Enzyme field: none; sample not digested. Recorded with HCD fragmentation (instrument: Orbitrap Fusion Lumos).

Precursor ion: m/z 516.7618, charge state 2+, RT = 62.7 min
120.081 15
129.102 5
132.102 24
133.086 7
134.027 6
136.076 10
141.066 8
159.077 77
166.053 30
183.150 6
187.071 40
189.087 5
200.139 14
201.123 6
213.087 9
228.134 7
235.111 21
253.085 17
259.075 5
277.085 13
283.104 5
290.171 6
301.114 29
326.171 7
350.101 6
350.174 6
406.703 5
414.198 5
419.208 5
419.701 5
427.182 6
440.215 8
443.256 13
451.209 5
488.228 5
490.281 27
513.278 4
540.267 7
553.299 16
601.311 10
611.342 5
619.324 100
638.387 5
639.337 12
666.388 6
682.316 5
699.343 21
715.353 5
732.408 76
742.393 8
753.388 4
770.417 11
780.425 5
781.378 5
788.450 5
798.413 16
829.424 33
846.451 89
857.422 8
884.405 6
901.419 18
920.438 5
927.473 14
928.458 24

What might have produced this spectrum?
DANLERVCL [99%]

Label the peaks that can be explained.
132.10 (y(1)), 159.08 (a(2)), 187.07 (b(2)), 200.14 (int. NL-28), 228.13 (int. NL), 235.11 (y(2)), 283.10 (b(3)-18), 301.11 (b(3)), 350.17 (b(6)(2+)), 414.20 (b(4)), 451.21 (b(8)(2+)), 488.23 (int. ERVC), 490.28 (y(4)), 513.28 (int. NLER), 601.31 (y(5)-18), 619.32 (y(5)), 682.32 (b(6)-17), 699.34 (b(6)), 732.41 (y(6)), 770.42 (a(7)), 781.38 (b(7)-17), 798.41 (b(7)), 829.42 (y(7)-17), 846.45 (y(7)), 901.42 (b(8))

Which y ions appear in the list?
y1, y2, y4, y5, y6 and y7.

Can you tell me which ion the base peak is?
The annotation at m/z 619.324 is y(5), which stands for the last 5 residues (ERVCL), charge 1+.